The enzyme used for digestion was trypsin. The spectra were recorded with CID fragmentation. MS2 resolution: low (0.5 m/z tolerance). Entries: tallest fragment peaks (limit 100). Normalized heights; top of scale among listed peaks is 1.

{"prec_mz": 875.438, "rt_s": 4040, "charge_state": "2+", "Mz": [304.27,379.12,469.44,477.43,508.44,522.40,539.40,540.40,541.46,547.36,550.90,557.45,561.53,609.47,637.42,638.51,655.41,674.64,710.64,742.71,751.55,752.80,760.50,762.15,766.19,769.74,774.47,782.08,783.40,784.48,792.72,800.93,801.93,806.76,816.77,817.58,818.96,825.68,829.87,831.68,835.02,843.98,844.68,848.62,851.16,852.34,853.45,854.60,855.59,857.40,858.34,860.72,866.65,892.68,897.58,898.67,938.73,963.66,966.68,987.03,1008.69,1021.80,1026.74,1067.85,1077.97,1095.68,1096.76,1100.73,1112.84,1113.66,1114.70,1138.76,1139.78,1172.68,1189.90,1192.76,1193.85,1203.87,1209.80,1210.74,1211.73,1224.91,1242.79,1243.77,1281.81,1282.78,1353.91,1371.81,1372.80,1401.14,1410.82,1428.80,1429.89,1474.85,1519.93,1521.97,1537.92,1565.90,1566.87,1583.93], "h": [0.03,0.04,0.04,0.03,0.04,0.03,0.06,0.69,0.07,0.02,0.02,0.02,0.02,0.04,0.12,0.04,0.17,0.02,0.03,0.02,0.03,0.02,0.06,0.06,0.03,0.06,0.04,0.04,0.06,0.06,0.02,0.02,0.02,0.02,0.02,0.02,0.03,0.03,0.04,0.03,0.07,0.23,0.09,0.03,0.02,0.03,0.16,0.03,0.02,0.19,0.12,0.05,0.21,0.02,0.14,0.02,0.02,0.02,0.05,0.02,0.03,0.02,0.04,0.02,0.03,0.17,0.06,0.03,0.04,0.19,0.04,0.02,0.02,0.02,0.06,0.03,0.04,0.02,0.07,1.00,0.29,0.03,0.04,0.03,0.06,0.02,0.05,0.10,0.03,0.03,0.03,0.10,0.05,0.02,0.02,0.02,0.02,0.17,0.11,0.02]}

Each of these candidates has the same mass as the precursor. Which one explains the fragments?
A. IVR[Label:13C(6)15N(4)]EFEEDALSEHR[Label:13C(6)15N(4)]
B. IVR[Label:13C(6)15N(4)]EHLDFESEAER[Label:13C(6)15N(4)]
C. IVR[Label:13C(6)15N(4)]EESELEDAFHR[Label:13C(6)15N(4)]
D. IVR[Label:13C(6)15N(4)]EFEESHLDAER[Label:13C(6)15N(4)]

C, IVR[Label:13C(6)15N(4)]EESELEDAFHR[Label:13C(6)15N(4)]. b and y ions with a match: 14 for A, 9 for B, 24 for C and 13 for D.

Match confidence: 0.99
Identified fragments: 469.44: y3, 540.40: y4, 655.41: y5, 784.48: y6, 897.58: y7, 1026.74: y8, 1113.66: y9, 1242.79: y10, 1371.81: y11, 818.96: y13++, 508.44: b4, 637.42: b5, 853.45: b7, 966.68: b8, 1095.68: b9, 1210.74: b10, 1281.81: b11, 1428.80: b12, 1565.90: b13, 304.27: y2-H2O, 522.40: y4-H2O, 1008.69: y8-H2O, 1192.76: b10-H2O, 1410.82: b12-H2O, 609.47: a5, 866.65: parent-H2O++, 541.46: y4 iso1, 638.51: b5 iso1, 854.60: b7 iso1, 898.67: y7 iso1, 1096.76: b9 iso1, 1114.70: y9 iso1, 1211.73: b10 iso1, 1243.77: y10 iso1, 1282.78: b11 iso1, 1372.80: y11 iso1, 1429.89: b12 iso1, 1566.87: b13 iso1